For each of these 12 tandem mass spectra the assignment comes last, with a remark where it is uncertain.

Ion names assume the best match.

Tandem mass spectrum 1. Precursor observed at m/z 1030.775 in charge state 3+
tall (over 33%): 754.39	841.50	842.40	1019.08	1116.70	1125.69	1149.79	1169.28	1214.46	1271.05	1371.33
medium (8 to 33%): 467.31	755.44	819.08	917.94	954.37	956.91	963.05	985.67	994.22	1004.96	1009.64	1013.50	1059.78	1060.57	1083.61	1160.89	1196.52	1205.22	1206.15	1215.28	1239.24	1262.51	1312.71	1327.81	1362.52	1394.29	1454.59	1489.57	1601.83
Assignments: no ion series assigned
Assignment: unknown

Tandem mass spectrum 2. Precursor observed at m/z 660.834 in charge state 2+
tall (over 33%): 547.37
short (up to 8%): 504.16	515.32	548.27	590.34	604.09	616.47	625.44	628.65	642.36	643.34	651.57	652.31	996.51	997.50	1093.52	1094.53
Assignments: 590.34 y5, 996.51 y9, 547.37 y10++ +P, 616.47 b6, 997.50 y9 isotope
Assignment: LNPPPPDPM[Oxidation]QAK 85%
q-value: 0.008

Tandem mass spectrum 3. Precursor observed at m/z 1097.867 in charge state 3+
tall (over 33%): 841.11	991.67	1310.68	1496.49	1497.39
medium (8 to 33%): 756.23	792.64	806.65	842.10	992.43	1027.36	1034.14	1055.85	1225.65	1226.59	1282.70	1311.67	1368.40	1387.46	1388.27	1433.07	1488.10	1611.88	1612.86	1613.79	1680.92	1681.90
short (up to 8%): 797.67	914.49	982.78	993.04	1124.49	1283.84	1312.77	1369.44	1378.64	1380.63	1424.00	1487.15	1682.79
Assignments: no ion series assigned
Assignment: none found

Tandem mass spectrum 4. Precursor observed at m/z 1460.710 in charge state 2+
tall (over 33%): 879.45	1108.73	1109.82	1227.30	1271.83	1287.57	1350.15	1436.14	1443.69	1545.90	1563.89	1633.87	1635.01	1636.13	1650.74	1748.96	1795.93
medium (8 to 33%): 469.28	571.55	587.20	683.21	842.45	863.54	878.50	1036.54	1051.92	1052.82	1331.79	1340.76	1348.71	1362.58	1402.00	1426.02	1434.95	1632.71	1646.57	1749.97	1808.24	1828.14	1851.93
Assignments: no ion series assigned
Assignment: unassigned

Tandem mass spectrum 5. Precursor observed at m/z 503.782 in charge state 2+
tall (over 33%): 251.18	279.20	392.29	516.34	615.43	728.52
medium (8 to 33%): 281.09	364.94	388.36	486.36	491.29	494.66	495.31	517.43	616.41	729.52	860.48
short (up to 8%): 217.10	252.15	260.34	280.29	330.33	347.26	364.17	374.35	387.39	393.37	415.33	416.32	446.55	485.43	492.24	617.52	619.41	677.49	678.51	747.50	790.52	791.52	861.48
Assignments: 260.34 y2 +LK, 388.36 y3 +Q, 516.34 y4 +Q, 615.43 y5 +V, 728.52 y6 +I, 364.94 y6++, 279.20 b2 +DY, 392.29 b3 +I, 491.29 b4 +V, 619.41 b5 +Q, 747.50 b6 +Q, 860.48 b7 +L, 374.35 b3-H2O, 251.18 a2, 364.17 a3, 494.66 parent-H2O++, 393.37 b3 isotope, 492.24 b4 isotope, 517.43 y4 isotope, 616.41 y5 isotope, 729.52 y6 isotope, 861.48 b7 isotope
Assignment: DYIVQQLK 95%
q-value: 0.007

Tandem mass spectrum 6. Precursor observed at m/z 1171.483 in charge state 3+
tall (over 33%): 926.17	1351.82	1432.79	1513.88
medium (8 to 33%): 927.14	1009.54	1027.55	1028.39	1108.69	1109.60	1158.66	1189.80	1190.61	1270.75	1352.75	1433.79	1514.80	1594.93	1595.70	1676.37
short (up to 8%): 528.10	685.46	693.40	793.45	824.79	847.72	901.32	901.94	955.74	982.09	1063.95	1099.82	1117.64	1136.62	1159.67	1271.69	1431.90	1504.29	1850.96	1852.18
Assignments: no ion series assigned
Assignment: unidentified

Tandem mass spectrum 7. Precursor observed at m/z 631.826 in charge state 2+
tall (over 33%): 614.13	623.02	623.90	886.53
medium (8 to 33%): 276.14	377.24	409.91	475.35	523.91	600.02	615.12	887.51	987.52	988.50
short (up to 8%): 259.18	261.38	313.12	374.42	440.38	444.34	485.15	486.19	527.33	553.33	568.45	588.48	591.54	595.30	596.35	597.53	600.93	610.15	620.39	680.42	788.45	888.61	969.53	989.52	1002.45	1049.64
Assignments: 261.38 y2 +NK, 374.42 y3 +L, 475.35 y4 +T, 588.48 y5 +I, 886.53 y8 +PSN, 987.52 y9 +T, 276.14 b2 +M[Oxidation]Q, 377.24 b3 +T, 788.45 b7, 1002.45 b9 +TL, 969.53 y9-H2O, 259.18 b2-NH3, 623.02 parent-H2O++, 887.51 y8 isotope, 988.50 y9 isotope
Assignment: M[Oxidation]QTPSNITLNK 80%

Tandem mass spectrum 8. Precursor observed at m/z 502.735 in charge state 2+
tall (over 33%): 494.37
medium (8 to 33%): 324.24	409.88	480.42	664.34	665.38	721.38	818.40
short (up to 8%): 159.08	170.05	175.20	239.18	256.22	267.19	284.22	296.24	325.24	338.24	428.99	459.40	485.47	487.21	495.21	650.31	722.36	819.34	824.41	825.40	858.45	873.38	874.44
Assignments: 175.20 y1 +R, 338.24 y2 +Y, 664.34 y4 +YY, 721.38 y5 +G, 818.40 y6 +P, 409.88 y6++, 284.22 b2 +WP, 487.21 b4-NH3, 256.22 a2, 665.38 y4 isotope, 722.36 y5 isotope, 819.34 y6 isotope
Assignment: WPGYYYR 85%
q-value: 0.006

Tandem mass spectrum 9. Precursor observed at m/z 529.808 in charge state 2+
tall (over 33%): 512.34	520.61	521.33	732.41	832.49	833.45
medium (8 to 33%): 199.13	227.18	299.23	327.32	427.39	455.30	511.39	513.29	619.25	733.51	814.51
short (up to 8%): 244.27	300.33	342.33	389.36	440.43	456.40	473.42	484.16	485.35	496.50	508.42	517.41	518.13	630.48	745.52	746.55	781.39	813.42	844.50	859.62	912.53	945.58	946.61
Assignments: 389.36 y3 +IEK, 630.48 y5 +QL, 745.52 y6 +D, 832.49 y7 +S, 945.58 y8 +L, 473.42 y8++, 227.18 b2 +IL, 912.53 b8, 485.35 y4-NH3, 814.51 y7-H2O, 199.13 a2, 520.61 parent-H2O++, 833.45 y7 isotope
Assignment: ILSDQLIEK 90%
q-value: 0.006

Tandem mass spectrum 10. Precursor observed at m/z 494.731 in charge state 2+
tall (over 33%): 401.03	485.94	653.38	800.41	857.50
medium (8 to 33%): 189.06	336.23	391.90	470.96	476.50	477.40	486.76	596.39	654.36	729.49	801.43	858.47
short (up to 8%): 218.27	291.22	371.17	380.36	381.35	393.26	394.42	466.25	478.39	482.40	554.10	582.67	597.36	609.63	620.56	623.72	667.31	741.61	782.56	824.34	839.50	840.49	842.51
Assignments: no ion series assigned
Assignment: no confident match

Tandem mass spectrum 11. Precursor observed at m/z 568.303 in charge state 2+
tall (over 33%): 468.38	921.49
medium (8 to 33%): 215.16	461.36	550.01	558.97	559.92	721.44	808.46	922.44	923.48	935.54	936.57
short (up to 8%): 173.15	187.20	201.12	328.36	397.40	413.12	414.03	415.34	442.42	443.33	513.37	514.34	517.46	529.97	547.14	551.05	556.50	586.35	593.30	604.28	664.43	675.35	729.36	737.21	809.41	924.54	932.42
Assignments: 593.30 y5, 721.44 y6 +Q, 808.46 y7 +S, 921.49 y8 +I, 461.36 y8++, 215.16 b2 +VD, 328.36 b3 +I, 415.34 b4 +S, 932.42 b8, 809.41 y7 isotope, 922.44 y8 isotope
Assignment: VDISQELFGK 85%
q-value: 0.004

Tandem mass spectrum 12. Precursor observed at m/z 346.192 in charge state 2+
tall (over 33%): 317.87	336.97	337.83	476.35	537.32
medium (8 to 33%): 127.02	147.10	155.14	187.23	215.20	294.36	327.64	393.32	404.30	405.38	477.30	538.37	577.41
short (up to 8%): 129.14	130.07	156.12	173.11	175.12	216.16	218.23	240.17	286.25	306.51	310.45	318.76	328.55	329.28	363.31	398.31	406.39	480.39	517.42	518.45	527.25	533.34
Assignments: no ion series assigned
Assignment: unidentified

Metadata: Organisms in this study: Bathymodiolus thermophilus and Bathymodiolus azoricus. Conditions of this sample: material: gill tissue. The enzyme used for digestion was trypsin. Low-resolution MS/MS; allow 0.5 m/z on fragment masses.